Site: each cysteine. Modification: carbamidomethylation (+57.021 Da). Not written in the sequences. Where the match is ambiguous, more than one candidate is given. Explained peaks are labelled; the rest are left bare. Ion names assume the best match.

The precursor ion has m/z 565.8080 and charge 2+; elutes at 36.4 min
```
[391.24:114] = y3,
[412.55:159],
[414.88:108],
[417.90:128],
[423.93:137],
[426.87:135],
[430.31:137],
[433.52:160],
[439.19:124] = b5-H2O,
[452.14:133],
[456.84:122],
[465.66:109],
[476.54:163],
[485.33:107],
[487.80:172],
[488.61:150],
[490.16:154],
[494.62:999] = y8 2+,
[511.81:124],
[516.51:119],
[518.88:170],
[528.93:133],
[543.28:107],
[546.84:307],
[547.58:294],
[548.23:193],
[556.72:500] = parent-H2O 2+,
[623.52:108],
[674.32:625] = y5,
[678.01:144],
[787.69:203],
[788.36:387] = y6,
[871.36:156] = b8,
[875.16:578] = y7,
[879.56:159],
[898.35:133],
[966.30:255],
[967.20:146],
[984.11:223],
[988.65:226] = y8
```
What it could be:
#1 AALSNPWMIK, probability 99%
PTMs: none
Molecular formula: C52H83N13O13S
Matched intensity: 43%
Bonds covered: 6 of 9
Protein: tRNA-dihydrouridine synthase (C8U37_10335, A0A2T5IPA2)
Position in protein: 229-238
Species: Trichococcus patagoniensis
Precursor neutral mass: 1129.601 Da

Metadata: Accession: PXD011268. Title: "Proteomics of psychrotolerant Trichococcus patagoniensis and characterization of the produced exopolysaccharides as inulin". Organism: Trichococcus patagoniensis. Sample details: strain: DSM 18806T; material: cells; treatment: growth at 0 °C; extract: French press lysate, in-gel tryptic digest; fraction: gel slice c. The peptides come from proteins digested with trypsin. Fragmentation: CID; instrument: LTQ Orbitrap. Low-resolution MS/MS; allow 0.5 m/z on fragment masses.